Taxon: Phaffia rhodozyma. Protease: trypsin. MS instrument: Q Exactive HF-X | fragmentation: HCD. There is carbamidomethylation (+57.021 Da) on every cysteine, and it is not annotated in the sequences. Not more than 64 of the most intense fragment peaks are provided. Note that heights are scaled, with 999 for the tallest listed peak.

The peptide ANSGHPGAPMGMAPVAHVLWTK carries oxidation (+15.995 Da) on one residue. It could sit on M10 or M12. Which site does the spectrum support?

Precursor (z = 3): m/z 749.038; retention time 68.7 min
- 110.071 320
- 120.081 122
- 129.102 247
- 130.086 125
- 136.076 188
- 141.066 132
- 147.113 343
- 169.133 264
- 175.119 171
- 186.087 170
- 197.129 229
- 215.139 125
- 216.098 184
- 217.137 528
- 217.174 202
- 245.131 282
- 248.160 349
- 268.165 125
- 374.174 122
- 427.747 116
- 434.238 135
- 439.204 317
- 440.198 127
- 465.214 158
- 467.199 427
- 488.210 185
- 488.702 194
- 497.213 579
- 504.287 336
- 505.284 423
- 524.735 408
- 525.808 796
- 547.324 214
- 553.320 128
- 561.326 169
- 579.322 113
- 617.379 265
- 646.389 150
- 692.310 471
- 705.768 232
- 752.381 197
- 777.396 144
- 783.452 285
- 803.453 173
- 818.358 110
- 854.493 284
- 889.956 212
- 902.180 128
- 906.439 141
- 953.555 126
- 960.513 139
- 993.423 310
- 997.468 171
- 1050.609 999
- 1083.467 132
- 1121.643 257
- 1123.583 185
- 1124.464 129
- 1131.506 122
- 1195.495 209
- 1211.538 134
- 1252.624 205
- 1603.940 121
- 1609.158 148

The evidence from b11++ at 497.213 and b11 at 993.423 fits M10 and not M12. Result: site M10, ANSGHPGAPM(ox)GMAPVAHVLWTK.

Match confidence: almost certain
Interpreted peaks:
110.071,immonium H
129.102,y1-H2O
130.086,y1-NH3
147.113,y1
169.133,internal PV-CO
186.087,b2
197.129,internal PV
248.160,y2
268.165,internal APV
427.747,y7++
434.238,y3
439.204,a5
467.199,b5
488.210,b11-H2O++
488.702,b11-NH3++
497.213,b11++
525.808,y9++
547.324,y4
561.326,y10++
617.379,internal PVAHVL
646.389,y5
692.310,b8
777.396,y14++
783.452,y6
854.493,y7
889.956,y17++
906.439,b19++
953.555,y8
993.423,b11
1050.609,y9
1121.643,y10
1124.464,b12
1195.495,b13